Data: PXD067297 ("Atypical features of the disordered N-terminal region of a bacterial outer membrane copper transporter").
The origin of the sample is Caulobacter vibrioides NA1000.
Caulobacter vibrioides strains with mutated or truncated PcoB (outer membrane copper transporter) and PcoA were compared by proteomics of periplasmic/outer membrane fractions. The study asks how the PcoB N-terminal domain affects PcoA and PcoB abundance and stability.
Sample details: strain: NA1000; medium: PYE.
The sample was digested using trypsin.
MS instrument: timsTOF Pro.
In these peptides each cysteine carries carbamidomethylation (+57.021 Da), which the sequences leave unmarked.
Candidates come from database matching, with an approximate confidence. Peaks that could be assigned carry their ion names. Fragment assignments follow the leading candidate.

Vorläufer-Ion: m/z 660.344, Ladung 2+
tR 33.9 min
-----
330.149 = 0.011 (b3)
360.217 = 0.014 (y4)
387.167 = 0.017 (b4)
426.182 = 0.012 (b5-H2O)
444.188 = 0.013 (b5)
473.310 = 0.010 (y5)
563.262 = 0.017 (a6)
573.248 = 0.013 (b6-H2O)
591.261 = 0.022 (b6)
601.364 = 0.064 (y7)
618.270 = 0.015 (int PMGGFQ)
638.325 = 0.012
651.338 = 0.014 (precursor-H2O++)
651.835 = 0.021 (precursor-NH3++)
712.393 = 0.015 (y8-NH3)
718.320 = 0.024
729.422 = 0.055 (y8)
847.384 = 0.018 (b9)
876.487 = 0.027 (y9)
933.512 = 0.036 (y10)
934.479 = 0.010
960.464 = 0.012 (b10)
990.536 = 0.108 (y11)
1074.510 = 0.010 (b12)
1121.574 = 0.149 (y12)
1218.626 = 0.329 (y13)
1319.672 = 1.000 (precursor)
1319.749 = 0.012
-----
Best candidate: TPMGGFQGALGGVK
ID confidence: 99%
PTMs: none; Elemental formula: C58H94N16O17S; Intensity explained: 97%; Bonds covered: 10 of 13; Source protein: Acetyl-CoA acetyltransferase (CCNA_00938, A0A0H3C4Z7); Species: Caulobacter vibrioides; Measured neutral mass: 1318.673 Da; Residues whose order the peaks leave open: G8-A9, V13-K14